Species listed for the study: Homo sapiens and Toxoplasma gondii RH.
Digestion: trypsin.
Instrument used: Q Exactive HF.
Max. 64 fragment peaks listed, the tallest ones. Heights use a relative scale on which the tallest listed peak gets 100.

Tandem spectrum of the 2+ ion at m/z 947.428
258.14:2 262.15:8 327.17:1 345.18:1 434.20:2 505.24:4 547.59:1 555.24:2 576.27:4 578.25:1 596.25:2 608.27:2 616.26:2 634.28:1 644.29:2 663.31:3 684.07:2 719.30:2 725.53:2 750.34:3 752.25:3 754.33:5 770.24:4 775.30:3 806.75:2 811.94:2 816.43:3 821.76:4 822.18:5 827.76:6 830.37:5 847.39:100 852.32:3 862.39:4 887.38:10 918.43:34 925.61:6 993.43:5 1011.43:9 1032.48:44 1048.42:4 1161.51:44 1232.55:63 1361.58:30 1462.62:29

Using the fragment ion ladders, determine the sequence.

At charge 2+, a precursor m/z of 947.428 gives a neutral mass of 1892.841 Da.

y series (read from the C-terminus; start 19.018, water plus a proton):
y2 262.15: +243.13 = tentatively D + K, or R + S, order unknown
y4 434.20: +172.05 = tentatively D + G, order unknown
y5 505.24: +71.04 = A
y6 576.27: +71.03 = A
y7 663.31: +87.04 = S
y8 750.34: +87.03 = S
y9 847.39: +97.05 = P
y10 918.43: +71.04 = A
y11 1032.48: +114.05 = N
y12 1161.51: +129.03 = E
y13 1232.55: +71.04 = A
y14 1361.58: +129.03 = E
y15 1462.62: +101.04 = T
Beyond the last y ion, up to the whole peptide (MH+): 431.23 = a gap of unknown composition

b series, N-terminal residue first, counted from a proton (1.007):
b? 258.14: +257.13 = tentatively A + W, or E + K, or R + T, order unknown
b? 345.18: +87.04 = S
b? 862.39: +517.21 = a gap of unknown composition

Between the cleavages of b 345.18 and y 1462.62, by the precursor mass: 87.06 = S

These steps get as far as [257.13 Da]SSTEAENAPSSAA[172.05 Da][243.13 Da], leaving the gaps open.

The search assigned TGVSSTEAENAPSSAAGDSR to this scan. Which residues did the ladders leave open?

257.13 = TGV (calculated 257.138)
172.05 = GD (calculated 172.048)
243.13 = SR (calculated 243.133)
The peptide's calculated mass is 1892.835 Da.

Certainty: high, 99%
Labelled peaks: b3 (258.14) | y2 (262.15) | b4-H2O (327.17) | b4 (345.18) | y4 (434.20) | y5 (505.24) | y6 (576.27) | y13-NH3²⁺ (608.27) | b7-H2O (644.29) | y7 (663.31) | y8 (750.34) | y9-NH3 (830.37) | y9 (847.39) | b9 (862.39) | y10 (918.43) | y11 (1032.48) | y12 (1161.51) | y13 (1232.55) | y14 (1361.58) | y15 (1462.62)